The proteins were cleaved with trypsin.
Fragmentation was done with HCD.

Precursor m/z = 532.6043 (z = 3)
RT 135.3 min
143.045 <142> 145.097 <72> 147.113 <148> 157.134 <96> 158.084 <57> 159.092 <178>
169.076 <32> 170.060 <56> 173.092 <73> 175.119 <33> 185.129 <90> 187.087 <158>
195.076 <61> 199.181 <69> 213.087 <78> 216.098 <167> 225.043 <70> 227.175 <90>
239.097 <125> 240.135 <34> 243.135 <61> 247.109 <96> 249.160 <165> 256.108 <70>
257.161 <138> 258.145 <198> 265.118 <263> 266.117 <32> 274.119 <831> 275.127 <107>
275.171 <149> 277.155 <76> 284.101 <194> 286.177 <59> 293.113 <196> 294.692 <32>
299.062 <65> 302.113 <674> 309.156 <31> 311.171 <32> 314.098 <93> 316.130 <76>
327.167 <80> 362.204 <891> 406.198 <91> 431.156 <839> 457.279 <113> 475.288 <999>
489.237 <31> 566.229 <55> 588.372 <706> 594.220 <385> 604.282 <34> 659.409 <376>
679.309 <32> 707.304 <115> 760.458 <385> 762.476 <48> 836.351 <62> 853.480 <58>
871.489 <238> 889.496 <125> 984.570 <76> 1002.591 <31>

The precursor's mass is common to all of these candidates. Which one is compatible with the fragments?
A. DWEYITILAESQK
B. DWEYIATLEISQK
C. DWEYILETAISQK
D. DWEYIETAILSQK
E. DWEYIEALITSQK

Choice D, DWEYIETAILSQK. Tally of matched b and y ions: 9 for A, 10 for B, 10 for C, 15 for D and 11 for E.

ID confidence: confident, 99%
Fragment ions: 147.113 y1, 157.134 int(AI-28), 159.092 W immonium, 173.092 y3-17^2, 185.129 int(AI), 199.181 int(IL-28), 216.098 int(SQ), 227.175 int(IL), 243.135 int(IE), 249.160 int(YI-28), 257.161 y2-18, 258.145 y2-17, 265.118 int(EY-28), 274.119 a2, 275.171 y2, 277.155 int(YI), 284.101 b2-18, 286.177 y5-17^2, 293.113 int(EY), 294.692 y5^2, 302.113 b2, 316.130 int(WE), 362.204 y3, 406.198 int(EYI), 431.156 b3, 457.279 y4-18, 475.288 y4, 566.229 a4, 588.372 y5, 594.220 b4, 659.409 y6, 679.309 a5, 707.304 b5, 760.458 y7, 836.351 b6, 871.489 y8-18, 889.496 y8, 984.570 y9-18, 1002.591 y9